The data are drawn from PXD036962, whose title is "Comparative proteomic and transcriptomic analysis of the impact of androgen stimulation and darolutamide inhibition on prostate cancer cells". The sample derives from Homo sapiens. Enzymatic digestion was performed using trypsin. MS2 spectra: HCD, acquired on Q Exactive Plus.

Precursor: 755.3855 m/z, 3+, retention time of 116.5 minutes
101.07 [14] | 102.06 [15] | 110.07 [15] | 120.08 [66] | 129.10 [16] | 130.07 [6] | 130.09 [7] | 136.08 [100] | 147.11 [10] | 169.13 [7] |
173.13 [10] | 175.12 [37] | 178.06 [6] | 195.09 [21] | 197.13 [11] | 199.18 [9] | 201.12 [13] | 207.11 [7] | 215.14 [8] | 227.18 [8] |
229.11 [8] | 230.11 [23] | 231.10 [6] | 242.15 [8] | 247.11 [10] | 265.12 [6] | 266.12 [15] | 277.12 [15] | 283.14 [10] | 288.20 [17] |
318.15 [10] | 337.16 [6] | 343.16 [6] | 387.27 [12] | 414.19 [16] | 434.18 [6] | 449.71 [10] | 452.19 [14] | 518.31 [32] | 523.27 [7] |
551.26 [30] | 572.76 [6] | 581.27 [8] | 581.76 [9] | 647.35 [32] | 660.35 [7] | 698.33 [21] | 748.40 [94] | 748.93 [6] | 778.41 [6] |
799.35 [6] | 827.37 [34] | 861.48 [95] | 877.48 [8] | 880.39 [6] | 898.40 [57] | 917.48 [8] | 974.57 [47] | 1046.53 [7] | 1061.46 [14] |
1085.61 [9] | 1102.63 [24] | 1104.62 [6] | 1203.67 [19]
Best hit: GHAADVFEAYTQLLTEMVLR (0.99)
PTMs: none
Precursor mass error: +1.8 ppm
Intensity explained: 84%
Species: Homo sapiens
Residues the ladder does not order: G1-H2
Assignments: y1 +R 175.12 | y2 +L 288.20 | y3 +V 387.27 | y4 +M 518.31 | y5 +E 647.35 | y6 +T 748.40 | y7 +L 861.48 | y8 +L 974.57 | y9 +Q 1102.63 | y10 +T 1203.67 | b2 +GH 195.09 | b3 +A 266.12 | b4 +A 337.16 | b5 +D 452.19 | b6 +V 551.26 | b7 +F 698.33 | b8 +E 827.37 | b8++ 414.19 | b9 +A 898.40 | b9++ 449.71 | b10 +Y 1061.46 | b11++ +T 581.76 | b5-H2O 434.18 | b9-H2O 880.39 | b11-H2O++ 572.76 | internal LT-H2O 197.13 | internal LL-CO 199.18 | internal LT 215.14 | internal LL 227.18 | internal TQ 230.11 | internal TE 231.10 | internal QL 242.15 | internal YT-H2O 247.11 | internal YT 265.12 | internal FE 277.12 | imm Q 101.07 | imm E 102.06 | imm H 110.07 | imm F 120.08 | imm Y 136.08